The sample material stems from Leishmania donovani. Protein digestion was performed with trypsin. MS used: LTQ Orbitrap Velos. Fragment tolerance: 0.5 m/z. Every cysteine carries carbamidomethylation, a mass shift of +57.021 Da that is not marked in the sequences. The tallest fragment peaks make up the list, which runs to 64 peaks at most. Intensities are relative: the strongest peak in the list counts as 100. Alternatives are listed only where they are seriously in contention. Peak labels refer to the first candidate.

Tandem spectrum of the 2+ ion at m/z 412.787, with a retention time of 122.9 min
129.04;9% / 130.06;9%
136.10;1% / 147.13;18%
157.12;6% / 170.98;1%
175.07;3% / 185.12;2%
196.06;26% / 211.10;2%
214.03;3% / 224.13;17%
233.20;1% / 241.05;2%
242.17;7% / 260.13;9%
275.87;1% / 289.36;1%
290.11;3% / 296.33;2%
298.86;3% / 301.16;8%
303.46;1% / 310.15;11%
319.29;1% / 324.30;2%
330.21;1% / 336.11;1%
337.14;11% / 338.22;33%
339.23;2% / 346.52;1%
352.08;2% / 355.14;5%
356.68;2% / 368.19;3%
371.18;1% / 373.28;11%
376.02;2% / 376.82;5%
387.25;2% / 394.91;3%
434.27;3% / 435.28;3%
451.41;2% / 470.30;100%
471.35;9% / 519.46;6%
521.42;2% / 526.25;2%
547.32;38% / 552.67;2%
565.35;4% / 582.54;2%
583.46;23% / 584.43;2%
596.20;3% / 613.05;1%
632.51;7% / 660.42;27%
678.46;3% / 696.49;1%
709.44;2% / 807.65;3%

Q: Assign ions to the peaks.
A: y1 (147.13), y2 (260.13), y3 (373.28), y4 (470.30), y5 (583.46), b3 (355.14), b5 (565.35), b6 (678.46), y1-H2O (129.04), b2-H2O (224.13), b3-H2O (337.14), b3-NH3 (338.22), b4-H2O (434.27), b4-NH3 (435.28), b5-H2O (547.32), b6-H2O (660.42), y4 isotope (471.35), y5 isotope (584.43)

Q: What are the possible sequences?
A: QLLPLIK, 99%

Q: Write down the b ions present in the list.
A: b3, b5 and b6.

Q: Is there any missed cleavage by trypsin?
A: No.